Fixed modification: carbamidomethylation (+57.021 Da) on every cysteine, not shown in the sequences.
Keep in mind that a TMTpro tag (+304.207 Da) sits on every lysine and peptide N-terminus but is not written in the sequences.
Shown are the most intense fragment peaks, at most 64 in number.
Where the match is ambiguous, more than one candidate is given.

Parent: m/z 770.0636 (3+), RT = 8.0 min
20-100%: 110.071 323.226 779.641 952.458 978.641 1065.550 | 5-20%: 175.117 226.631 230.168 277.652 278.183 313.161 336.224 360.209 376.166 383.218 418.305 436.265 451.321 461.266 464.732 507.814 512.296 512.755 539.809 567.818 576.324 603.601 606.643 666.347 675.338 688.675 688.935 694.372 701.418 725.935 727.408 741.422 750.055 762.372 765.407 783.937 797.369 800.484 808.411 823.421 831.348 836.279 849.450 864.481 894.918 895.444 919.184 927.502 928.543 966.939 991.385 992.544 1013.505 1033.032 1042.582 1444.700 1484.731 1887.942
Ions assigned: 175.117 y(1) | 808.411 y(6) | 895.444 y(7) | 952.458 y(8) | 1065.550 y(9) | 1444.700 y(12) | 694.372 b(3) | 765.407 b(4) | 864.481 b(5) | 992.544 b(6) | 800.484 b(5)-CH4SO | 928.543 b(6)-CH4SO | 1042.582 b(7)-CH4SO | 110.071 H immonium
Call: M[Oxidation]IEAVQNHIGSLNWGYR (high, 99%)
PTMs: oxidation on M1
Molecular formula: C96[13C]7H159N27[15N]2O29S
Calculated monoisotopic mass: 2307.1755 Da
Error: -2.8 ppm
Explained intensity: 43%
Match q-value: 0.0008
Precursor neutral mass: 2307.169 Da

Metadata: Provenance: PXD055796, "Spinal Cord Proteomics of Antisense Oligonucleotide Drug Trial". Sampled organism(s): Homo sapiens. The sample: run type: fraction series; material: spinal cord tissue; extract: high-pH reversed-phase peptide fraction; fraction: 24. Proteolysis was carried out with trypsin. The instrument was Orbitrap Astral, and the fragmentation method was HCD.